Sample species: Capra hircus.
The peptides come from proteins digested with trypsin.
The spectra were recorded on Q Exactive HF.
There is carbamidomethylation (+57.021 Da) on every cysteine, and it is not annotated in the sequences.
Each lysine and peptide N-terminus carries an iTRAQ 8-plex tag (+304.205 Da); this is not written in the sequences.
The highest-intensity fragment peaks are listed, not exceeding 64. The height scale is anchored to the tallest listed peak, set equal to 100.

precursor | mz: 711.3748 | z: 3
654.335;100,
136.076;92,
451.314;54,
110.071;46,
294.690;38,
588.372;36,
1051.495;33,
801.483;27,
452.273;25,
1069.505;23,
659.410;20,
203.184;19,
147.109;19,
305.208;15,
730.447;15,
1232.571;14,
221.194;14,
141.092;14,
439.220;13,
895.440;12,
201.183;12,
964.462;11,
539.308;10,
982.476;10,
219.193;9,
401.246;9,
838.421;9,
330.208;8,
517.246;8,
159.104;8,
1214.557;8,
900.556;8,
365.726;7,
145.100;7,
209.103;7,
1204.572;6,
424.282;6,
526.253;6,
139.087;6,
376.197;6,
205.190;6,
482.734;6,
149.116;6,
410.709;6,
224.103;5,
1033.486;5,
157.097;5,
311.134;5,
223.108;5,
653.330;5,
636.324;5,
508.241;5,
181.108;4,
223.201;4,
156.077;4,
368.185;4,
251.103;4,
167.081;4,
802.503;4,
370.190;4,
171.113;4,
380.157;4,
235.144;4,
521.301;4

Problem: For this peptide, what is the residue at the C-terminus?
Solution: K, lysine.

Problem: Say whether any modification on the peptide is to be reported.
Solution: None.

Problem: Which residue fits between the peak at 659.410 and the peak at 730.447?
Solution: Observed difference: 71.037. Matching residue: alanine (A). Residue mass: 71.037.

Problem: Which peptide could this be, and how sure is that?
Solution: FSDPSGSSYVAAAHK
ID confidence: 0.99
Other contenders: -

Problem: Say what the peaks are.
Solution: [(451.314, "y1 +K"), (588.372, "y2 +H"), (294.690, "y2++"), (659.410, "y3 +A"), (330.208, "y3++"), (730.447, "y4 +A"), (365.726, "y4++"), (801.483, "y5 +A"), (401.246, "y5++"), (900.556, "y6 +V"), (452.273, "b1 +F"), (539.308, "b2 +S"), (654.335, "b3 +D"), (838.421, "b5 +PS"), (895.440, "b6 +G"), (982.476, "b7 +S"), (1069.505, "b8 +S"), (1232.571, "b9 +Y"), (521.301, "b2-H2O"), (636.324, "b3-H2O"), (964.462, "b7-H2O"), (1051.495, "b8-H2O"), (1214.557, "b9-H2O"), (424.282, "a1"), (1204.572, "a9"), (171.113, "VA internal"), (181.108, "AH-CO internal"), (209.103, "AH internal"), (223.108, "SY-CO internal"), (251.103, "SY internal"), (110.071, "H immonium"), (136.076, "Y immonium")]

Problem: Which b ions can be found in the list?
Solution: b1, b2, b3, b5, b6, b7, b8 and b9.

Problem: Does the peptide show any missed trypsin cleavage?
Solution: Zero missed sites.

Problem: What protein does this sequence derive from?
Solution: Hydroxysteroid 17-beta dehydrogenase 1 (HSD17B1, A0A8C2P600), residues 576 to 590.